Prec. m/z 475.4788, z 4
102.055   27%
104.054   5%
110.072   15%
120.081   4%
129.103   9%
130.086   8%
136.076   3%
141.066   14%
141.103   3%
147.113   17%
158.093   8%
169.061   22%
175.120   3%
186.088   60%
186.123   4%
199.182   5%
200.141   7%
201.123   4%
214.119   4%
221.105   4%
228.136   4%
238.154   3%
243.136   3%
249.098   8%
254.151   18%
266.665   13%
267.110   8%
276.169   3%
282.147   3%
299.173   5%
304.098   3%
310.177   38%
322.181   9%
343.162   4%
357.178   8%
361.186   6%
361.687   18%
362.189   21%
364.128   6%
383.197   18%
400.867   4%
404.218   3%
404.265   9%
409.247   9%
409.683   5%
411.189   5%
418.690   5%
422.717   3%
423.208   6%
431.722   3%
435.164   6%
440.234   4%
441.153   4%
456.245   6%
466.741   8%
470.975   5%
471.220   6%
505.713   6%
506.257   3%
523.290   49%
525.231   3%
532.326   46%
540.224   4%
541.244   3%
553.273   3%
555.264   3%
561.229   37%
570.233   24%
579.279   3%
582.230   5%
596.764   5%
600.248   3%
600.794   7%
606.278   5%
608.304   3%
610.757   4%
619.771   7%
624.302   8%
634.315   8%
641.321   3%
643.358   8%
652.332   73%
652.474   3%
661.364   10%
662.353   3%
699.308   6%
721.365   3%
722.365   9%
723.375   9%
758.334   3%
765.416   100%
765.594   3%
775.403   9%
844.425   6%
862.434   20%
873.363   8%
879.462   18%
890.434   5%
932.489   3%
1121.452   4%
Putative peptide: EHDAFVHMGDVEGATRK
Assignment confidence: 99%
Modified residues: none; Molecular formula: C80H123N25O27S; Matched intensity: 35%; Bonds covered: 11 of 16; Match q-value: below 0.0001
Interpreted peaks:
532.326  y5
561.229  b10-H2O²⁺
102.055  a1
570.233  b10²⁺
254.151  y7³⁺
147.113  y1
110.072  imm(H)
266.665  y5²⁺
661.364  y6
129.103  y1-H2O
404.265  y3
322.181  y6-H2O²⁺
267.110  b2
249.098  b2-H2O
357.178  internal-VEGA
466.741  y9²⁺
130.086  y1-NH3
643.358  y6-H2O
600.794  y11²⁺
619.771  b11²⁺
471.220  precursor-NH3⁴⁺
435.164  b4-H2O
699.308  b6
364.128  b3-H2O
582.230  b5-H2O
104.054  imm(M)
409.683  b7-H2O²⁺
418.690  b7²⁺
470.975  precursor-H2O⁴⁺
1121.452  b10-H2O
120.081  imm(F)
400.867  y11³⁺
610.757  b11-H2O²⁺
238.154  y4²⁺
600.248  b5
641.321  y12-H2O²⁺
932.489  y9
304.098  internal-MGD
Probable co-eluting peptide: ANLENVYK (2+), giving b2 186.088, b3 299.173, y2 310.177, y3 409.247, y4 523.290, y5 652.332, y6 765.416, y7 879.462

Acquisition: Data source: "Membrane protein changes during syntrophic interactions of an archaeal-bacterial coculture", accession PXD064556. Organisms in this study: Nitratidesulfovibrio vulgaris str. Hildenborough and Methanococcus maripaludis S2. The sample: material: whole cells; medium: CCMA medium, anaerobic, 37 °C; time: stationary phase. Proteolysis: trypsin. Measured on Orbitrap Exploris 480 (HCD).